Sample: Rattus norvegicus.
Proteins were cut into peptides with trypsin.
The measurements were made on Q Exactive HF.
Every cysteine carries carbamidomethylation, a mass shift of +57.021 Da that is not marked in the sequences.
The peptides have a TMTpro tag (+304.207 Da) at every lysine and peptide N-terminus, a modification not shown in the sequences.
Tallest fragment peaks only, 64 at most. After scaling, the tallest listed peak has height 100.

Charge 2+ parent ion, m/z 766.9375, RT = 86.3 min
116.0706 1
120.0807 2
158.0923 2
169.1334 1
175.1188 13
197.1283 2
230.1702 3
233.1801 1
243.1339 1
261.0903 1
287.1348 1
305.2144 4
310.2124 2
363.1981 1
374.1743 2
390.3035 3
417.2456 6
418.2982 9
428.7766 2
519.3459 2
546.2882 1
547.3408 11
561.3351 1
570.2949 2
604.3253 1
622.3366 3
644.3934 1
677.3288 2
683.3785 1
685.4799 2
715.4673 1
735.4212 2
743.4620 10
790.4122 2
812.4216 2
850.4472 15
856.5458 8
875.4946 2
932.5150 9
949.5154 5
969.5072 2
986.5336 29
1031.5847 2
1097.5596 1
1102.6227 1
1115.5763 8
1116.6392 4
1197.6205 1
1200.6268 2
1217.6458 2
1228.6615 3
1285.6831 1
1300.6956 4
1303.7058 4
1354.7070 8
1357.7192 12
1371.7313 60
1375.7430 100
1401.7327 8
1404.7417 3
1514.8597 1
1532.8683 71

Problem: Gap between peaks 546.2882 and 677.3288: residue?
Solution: The difference is 131.0406, which corresponds to methionine (M), residue mass 131.0405.

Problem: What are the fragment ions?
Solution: 158.0923: y1-NH3+, 175.1188: y1+, 287.1348: y2-NH3+, 305.2144: tag ion, 310.2124: internal PVI, 374.1743: internal IME, 390.3035: a1+, 417.2456: y3+, 418.2982: b1+, 519.3459: a2+, 546.2882: y4+, 547.3408: b2+, 570.2949: internal PVIME, 644.3934: b3+, 677.3288: y5+, 683.3785: internal PVIMEL, 715.4673: a4+, 743.4620: b4+, 790.4122: y6+, 856.5458: b5+, 969.5072: y8-NH3+, 986.5336: y8+, 1097.5596: y9-H2O+, 1115.5763: y9+, 1116.6392: b7+, 1532.8683: precursor+

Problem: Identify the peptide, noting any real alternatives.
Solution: {"LEPVIMELER": "confident"}
Looks chimeric with: TESIDVMDAVGSNIVVSTR [z=3] - 363.1981: y3+, 561.3351: y5+, 622.3366: b3+, 735.4212: b4+, 850.4472: b5+, 875.4946: y8+, 932.5150: y9+, 949.5154: b6+, 1031.5847: y10+, 1102.6227: y11+, 1217.6458: y12+